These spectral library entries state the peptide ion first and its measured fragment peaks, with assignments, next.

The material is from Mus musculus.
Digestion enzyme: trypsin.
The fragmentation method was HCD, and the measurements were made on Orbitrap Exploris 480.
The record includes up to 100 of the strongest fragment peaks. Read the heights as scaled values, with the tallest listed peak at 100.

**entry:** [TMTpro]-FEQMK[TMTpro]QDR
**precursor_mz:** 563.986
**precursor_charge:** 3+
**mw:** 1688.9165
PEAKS
120.082|15.8 imm. F
155.094|11.6
157.109|4.3 y1-H2O
158.094|19.6 y1-NH3
175.120|100.0 y1
178.168|5.7
207.114|7.8
230.172|28.1
232.179|10.7
233.182|14.2
233.188|4.2
242.131|5.7
246.158|6.5
246.180|5.2
262.153|6.4
273.121|9.5 y2-NH3
290.148|5.8 y2
305.163|16.8
305.216|24.7 whole tag
330.144|12.2
384.154|4.4
388.291|16.5
417.176|6.7
418.208|5.0 y3
451.323|23.1
452.286|11.3 b1
475.324|8.5
477.212|6.5
491.299|5.1
522.361|11.4
529.207|9.0
532.300|5.6
546.234|9.8
547.219|18.4
574.393|18.2
581.330|18.5 b2
606.325|14.7
619.833|5.8 y7^2+
636.873|7.4 b5^2+
637.388|9.7
677.364|5.0
693.368|4.4
693.870|5.9
709.389|17.2 b3
729.386|7.1
736.426|4.8
756.393|7.7
756.894|8.9
757.393|10.8
758.418|7.0 b7^2+
763.963|4.2
764.408|25.6
764.448|5.6
764.906|56.7
764.949|7.0
765.360|4.6
765.404|83.9
767.454|4.5
767.914|22.9
767.959|5.1
768.414|36.5
780.404|5.9
833.488|5.1 y4-NH3
840.432|7.6 b4
841.515|4.2
859.527|6.5
898.516|5.6
965.552|6.8
966.543|24.9
970.554|9.7
972.557|11.7
1195.553|6.1
1238.660|4.2 y7
1296.627|6.0
1297.625|7.9
1299.637|4.9
1304.642|4.4
1348.642|10.6
1350.637|17.5
1352.639|16.4
1356.663|5.9
1362.679|7.3
1363.682|9.9
1365.668|22.3
1366.764|5.5
1367.663|65.0
1368.756|5.1
1369.663|80.9
1369.765|5.2
1373.682|23.9
1375.686|21.8
1377.691|13.3
1378.788|4.3
1379.702|23.4
1381.701|23.4
1393.664|7.4
1395.654|12.4
1397.656|13.4
1407.698|5.0
1410.699|5.1
Confidence: 99%